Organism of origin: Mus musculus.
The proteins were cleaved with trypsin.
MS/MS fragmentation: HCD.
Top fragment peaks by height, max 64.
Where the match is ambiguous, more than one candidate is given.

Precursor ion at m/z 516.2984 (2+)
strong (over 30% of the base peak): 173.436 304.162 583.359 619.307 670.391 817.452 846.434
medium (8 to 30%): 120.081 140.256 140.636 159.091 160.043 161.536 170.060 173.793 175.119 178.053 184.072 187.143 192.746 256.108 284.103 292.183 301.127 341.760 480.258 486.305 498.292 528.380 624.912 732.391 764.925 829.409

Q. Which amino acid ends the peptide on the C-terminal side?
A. Arginine (R)

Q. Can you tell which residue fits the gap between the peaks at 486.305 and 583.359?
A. Taking the difference yields 97.054, in agreement with proline (P), residue mass 97.053.

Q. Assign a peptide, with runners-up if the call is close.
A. ITFSPPLTR [confident, 99%]

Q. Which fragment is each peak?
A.
- 120.081: imm F
- 175.119: y1
- 187.143: a2
- 292.183: y5++
- 486.305: y4
- 583.359: y5
- 670.391: y6
- 817.452: y7

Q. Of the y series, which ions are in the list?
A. y1, y4, y5, y6 and y7.

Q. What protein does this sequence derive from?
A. L-amino-acid oxidase (Il4i1, O09046), residues 327 to 335.